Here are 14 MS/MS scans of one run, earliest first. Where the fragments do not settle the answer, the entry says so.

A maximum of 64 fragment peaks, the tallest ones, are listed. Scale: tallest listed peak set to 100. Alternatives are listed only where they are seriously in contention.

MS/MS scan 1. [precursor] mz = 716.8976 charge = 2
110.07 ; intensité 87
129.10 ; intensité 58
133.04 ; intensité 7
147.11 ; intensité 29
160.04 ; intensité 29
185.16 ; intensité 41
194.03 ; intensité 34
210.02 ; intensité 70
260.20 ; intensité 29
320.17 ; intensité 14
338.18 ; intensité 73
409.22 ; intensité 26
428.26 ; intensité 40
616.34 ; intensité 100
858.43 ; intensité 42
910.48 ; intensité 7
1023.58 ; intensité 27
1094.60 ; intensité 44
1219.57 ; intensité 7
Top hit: SLHALEKYTELK isolated at M+1 - high
Peak identities: 110.07 = imm(H); 129.10 = y1-18; 147.11 = y1; 260.20 = y2; 320.17 = b3-18; 338.18 = b3; 409.22 = b4; 616.34 = y10(2+); 910.48 = y7; 1094.60 = y9

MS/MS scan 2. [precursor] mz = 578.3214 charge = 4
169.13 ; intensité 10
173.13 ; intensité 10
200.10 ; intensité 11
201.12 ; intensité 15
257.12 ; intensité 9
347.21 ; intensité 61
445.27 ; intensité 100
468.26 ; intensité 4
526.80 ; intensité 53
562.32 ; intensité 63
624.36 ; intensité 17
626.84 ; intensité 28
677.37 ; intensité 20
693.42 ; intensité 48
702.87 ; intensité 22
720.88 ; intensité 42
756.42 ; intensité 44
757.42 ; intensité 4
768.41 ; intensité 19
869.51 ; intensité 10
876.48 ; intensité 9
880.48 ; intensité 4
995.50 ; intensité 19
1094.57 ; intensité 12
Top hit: VTADKVAAISTEAYPVPAPRPR isolated at M+1 - fairly high
Peak identities: 173.13 = a2; 201.12 = b2; 347.21 = y6(2+); 445.27 = y8(2+); 526.80 = y9(2+); 562.32 = y10(2+); 626.84 = y11(2+); 677.37 = y12(2+); 693.42 = y6; 720.88 = y13(2+); 756.42 = b8; 768.41 = y14-18(2+); 869.51 = b9

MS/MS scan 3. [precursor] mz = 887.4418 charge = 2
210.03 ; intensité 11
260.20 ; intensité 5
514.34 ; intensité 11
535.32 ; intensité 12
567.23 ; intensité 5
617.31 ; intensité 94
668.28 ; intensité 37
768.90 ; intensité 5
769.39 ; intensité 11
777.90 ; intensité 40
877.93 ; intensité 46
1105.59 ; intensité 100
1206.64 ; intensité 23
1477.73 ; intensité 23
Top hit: MSPNHTPDTASVFQLK isolated at M+1 - fairly high
Peak identities: 260.20 = y2; 535.32 = y4; 567.23 = b5; 668.28 = b6; 768.90 = y14-18(2+); 769.39 = y14-17(2+); 777.90 = y14(2+); 877.93 = parent-18(2+); 1105.59 = y10; 1206.64 = y11

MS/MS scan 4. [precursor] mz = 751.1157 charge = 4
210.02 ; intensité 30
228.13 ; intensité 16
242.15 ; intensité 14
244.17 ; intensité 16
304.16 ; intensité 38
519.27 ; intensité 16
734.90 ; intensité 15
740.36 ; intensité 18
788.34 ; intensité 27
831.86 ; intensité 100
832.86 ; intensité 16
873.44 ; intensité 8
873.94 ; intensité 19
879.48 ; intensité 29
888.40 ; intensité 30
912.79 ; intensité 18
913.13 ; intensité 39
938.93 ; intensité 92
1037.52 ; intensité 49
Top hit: STKYPYIATVTISAEDRGGDTEASENPK isolated at M+1 - low
Peak identities: 244.17 = y2; 740.36 = b6; 831.86 = y16(2+); 888.40 = y17(2+); 938.93 = y18(2+)

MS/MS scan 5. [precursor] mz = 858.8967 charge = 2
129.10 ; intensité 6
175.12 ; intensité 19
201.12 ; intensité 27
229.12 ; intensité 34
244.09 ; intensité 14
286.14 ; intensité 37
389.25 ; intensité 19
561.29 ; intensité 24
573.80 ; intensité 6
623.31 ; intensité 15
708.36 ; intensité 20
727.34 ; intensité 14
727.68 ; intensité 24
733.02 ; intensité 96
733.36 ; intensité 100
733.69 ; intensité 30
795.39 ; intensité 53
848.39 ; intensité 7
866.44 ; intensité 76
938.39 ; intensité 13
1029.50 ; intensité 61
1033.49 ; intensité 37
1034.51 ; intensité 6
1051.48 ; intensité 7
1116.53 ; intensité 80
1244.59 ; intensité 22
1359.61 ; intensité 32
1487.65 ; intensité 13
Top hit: VEGADQSYASFGDTLR isolated at M+1 - high
Peak identities: 175.12 = y1; 201.12 = a2; 229.12 = b2; 244.09 = internal DQ; 286.14 = b3; 389.25 = y3; 561.29 = y5; 708.36 = y6; 795.39 = y7; 866.44 = y8; 1029.50 = y9; 1116.53 = y10; 1244.59 = y11; 1359.61 = y12; 1487.65 = y14

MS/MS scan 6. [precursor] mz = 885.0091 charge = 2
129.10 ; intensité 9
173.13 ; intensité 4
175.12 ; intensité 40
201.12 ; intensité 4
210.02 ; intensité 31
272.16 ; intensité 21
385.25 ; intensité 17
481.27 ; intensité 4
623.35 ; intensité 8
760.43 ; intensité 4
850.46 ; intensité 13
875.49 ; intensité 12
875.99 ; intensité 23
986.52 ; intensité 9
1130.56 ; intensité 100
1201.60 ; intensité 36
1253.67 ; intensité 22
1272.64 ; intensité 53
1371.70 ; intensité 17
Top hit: SIALIGARPELSVSQAR isolated at M+1 - fairly high
Peak identities: 173.13 = a2; 175.12 = y1; 201.12 = b2; 272.16 = b3; 385.25 = b4; 760.43 = y7; 875.99 = parent-17(2+); 986.52 = y9; 1253.67 = y12-17

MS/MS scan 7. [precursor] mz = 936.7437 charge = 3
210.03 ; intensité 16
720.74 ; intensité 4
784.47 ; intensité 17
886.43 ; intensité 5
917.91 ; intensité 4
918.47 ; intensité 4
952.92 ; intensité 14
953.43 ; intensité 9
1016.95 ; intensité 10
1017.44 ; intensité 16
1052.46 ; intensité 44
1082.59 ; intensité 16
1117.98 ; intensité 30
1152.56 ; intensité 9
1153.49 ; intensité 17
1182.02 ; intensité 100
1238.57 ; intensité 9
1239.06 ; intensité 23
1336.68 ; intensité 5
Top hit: GMGSLGAMAQAQGSSDRYFQ(+0.98)DSSAGAEK - low; else GMGSLGAMAQAQ(+0.98)GSSDRYFQDSSAGAEK - very low
The site of the modification is ambiguous.
Peak identities (top candidate): 952.92 = y18(2+); 1016.95 = y19(2+); 1017.44 = y19(2+) M+1; 1052.46 = y20(2+); 1117.98 = y21(2+); 1153.49 = y22(2+); 1182.02 = y23(2+); 1238.57 = y24(2+); 1239.06 = y24(2+) M+1

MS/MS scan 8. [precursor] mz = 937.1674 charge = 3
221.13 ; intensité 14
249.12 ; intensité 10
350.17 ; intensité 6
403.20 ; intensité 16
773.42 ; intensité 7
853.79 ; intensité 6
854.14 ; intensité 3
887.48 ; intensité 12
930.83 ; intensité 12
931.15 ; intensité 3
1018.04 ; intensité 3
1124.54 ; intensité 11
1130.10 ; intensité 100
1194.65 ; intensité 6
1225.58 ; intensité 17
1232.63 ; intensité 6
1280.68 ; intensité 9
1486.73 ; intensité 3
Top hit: TFTAKPETVKREWFVVDAAGQTLGR isolated at M+2 - low
Peak identities: 221.13 = a2; 249.12 = b2; 350.17 = b3; 403.20 = b4-18; 773.42 = y8; 853.79 = y23(3+); 930.83 = parent-17(3+); 1018.04 = b17(2+); 1130.10 = y20(2+)

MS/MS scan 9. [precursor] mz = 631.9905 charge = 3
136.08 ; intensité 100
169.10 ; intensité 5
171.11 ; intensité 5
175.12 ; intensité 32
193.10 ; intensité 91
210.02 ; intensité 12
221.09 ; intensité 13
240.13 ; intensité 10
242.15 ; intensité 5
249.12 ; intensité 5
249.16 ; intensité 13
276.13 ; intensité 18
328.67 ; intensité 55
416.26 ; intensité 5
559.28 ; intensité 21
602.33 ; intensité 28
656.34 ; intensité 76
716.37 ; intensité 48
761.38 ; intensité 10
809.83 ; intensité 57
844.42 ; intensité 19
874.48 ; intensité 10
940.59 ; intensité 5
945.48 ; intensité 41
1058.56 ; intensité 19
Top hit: GYDSAGLAVLTQNGELQR isolated at M+2 - fairly high
Peak identities: 136.08 = imm(Y); 171.11 = internal GL; 175.12 = y1; 193.10 = a2; 221.09 = b2; 242.15 = internal LQ; 416.26 = y3; 602.33 = y5; 716.37 = y6; 844.42 = y7; 945.48 = y8; 1058.56 = y9

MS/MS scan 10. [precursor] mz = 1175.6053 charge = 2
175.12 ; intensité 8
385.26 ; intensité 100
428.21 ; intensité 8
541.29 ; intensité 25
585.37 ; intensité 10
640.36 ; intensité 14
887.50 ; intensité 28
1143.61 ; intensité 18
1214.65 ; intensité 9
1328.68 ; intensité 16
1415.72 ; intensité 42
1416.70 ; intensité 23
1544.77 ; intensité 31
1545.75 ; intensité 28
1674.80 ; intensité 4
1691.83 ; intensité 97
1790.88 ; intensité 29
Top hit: TLSSGLVFESNAQQSNTSLPLR isolated at M+1 - high
Peak identities: 175.12 = y1; 385.26 = y3; 428.21 = b5-18; 541.29 = b6-18; 585.37 = y5; 640.36 = b7-18; 887.50 = y8; 1143.61 = y10; 1214.65 = y11; 1328.68 = y12; 1415.72 = y13; 1544.77 = y14; 1674.80 = y15-17; 1691.83 = y15; 1790.88 = y16

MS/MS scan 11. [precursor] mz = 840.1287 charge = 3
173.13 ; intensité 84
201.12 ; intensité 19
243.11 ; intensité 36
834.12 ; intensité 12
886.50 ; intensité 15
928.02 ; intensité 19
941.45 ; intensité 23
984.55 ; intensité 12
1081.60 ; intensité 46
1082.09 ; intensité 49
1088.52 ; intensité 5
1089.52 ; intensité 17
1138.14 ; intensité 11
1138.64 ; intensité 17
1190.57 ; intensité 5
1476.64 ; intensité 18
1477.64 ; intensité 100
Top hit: NQIGHLTLNRPAGLNALTLDMVR isolated at M+1 - low
Peak identities: 243.11 = b2; 834.12 = parent-17(3+); 928.02 = y17(2+); 984.55 = y18(2+); 1081.60 = y20(2+); 1138.14 = y21(2+); 1138.64 = y21(2+) M+1

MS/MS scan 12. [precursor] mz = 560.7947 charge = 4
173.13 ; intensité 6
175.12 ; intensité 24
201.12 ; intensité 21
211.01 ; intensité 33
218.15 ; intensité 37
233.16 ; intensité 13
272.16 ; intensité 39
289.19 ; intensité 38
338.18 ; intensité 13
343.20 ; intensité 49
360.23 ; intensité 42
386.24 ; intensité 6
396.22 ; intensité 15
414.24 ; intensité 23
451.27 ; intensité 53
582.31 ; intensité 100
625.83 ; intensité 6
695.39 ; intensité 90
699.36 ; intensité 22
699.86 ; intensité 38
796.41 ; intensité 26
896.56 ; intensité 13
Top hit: MNRPTPVKPDNFFLMIYR isolated at M+1 - fairly high
Peak identities: 175.12 = y1; 338.18 = y2; 451.27 = y3; 582.31 = y4; 625.83 = b11(2+); 695.39 = y5; 699.36 = b12(2+); 699.86 = b12(2+) M+1; 796.41 = b7

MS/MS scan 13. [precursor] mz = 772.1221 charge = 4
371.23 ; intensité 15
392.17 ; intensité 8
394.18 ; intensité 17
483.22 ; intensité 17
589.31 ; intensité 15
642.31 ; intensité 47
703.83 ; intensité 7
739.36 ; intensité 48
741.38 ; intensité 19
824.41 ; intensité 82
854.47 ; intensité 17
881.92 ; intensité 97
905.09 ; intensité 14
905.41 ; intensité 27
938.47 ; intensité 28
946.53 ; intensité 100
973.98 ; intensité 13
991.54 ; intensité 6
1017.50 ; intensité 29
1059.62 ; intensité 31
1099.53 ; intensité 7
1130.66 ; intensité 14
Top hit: IAVSPMC(+57.02)QYSAIDGLANDWHLVHLGC(+57.02)R isolated at M+2 - high
Peak identities: 371.23 = b4; 392.17 = y3; 589.31 = y9(2+); 642.31 = y5; 703.83 = y11(2+); 739.36 = y12(2+); 741.38 = y6; 824.41 = y14(2+); 854.47 = y7; 881.92 = y15(2+); 905.09 = y23(3+); 938.47 = y16(2+); 973.98 = y17(2+); 991.54 = y8; 1017.50 = y18(2+)

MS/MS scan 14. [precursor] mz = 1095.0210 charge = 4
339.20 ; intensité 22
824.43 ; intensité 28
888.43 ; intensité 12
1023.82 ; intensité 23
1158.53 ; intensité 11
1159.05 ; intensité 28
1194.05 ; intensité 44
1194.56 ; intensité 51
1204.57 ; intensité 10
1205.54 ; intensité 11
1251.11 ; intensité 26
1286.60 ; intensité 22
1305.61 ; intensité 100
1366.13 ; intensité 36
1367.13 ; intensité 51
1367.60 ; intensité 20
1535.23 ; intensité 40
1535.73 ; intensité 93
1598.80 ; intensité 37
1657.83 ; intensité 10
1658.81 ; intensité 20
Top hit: VHQYVNFC(+57.02)GVTPLQC(+57.02)ALADFMAGHPEHIDELPAFYQAK isolated at M+3 - low
Peak identities: 339.20 = internal PLQ; 824.43 = y7; 888.43 = b7; 1023.82 = y27(3+); 1158.53 = y20(2+); 1194.05 = y21(2+); 1204.57 = b10; 1305.61 = b11; 1366.13 = y24(2+); 1535.23 = y27(2+); 1535.73 = y27(2+) M+1; 1657.83 = y14

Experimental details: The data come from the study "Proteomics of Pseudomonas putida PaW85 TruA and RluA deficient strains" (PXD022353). The sample under study is from Pseudomonas putida KT2440. Recorded for this sample: strain: PaW85 (KT2440 isogenic); material: whole cells; genotype: truA deletion; medium: M9 glucose + casamino acids; time: mid-log phase. enzyme=trypsin. The instrument was LTQ Orbitrap XL.